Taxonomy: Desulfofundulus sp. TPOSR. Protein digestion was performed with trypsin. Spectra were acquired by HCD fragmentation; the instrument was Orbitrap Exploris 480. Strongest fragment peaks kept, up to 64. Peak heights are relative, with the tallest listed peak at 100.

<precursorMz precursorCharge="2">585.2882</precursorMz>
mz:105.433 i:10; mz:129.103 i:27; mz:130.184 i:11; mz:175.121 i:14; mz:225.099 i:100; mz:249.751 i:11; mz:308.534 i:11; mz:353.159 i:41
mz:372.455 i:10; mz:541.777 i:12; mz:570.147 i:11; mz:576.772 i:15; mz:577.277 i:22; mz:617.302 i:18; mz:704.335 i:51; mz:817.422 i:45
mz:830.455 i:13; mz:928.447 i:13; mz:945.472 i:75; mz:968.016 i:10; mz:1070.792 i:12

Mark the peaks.
y1+	175.121
y6+	617.302
y7+	704.335
y8+	817.422
y9+	945.472
y10++	541.777
b2+	225.099
b3+	353.159
y9-NH3+	928.447
p-NH3++	576.772

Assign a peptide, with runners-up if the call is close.
SHQLSGGEAQR
Probability: 0.99

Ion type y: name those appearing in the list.
y1, y6, y7, y8, y9 and y10.